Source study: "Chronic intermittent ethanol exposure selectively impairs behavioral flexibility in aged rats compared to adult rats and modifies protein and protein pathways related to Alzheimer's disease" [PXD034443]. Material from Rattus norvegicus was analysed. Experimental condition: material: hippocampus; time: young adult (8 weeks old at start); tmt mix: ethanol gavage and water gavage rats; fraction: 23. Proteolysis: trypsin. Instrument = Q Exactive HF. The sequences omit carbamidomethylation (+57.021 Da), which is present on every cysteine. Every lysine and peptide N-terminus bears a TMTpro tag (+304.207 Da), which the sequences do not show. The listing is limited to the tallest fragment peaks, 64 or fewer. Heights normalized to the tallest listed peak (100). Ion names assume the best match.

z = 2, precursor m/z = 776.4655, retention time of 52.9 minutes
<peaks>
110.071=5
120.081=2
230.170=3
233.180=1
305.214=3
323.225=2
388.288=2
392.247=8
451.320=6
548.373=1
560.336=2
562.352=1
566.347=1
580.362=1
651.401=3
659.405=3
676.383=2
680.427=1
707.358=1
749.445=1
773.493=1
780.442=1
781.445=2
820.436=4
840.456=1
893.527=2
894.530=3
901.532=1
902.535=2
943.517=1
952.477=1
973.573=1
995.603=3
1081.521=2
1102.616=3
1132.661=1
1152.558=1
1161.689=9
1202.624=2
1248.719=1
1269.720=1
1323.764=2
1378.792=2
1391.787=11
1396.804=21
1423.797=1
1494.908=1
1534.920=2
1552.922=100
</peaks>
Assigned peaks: y(1) +K (451.320), y(2) +E (580.362), y(3) +A (651.401), y(4) +E (780.442), y(5) +L (893.527), b(1) +S (392.247), b(3) +PA (560.336), b(4) +V (659.405), b(6) +LE (901.532), y(2)-H2O (562.352), whole tag (305.214)
Candidate peptides:
* SPAVLEAEK - fairly confident
Mods: only the fixed ones | Theoretical neutral mass: 1550.9165 Da | Precursor error: -0.0 ppm | Matched intensity: 13% | Cleavages seen: 7 of 8 | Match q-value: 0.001 | Neutral mass: 1550.916 Da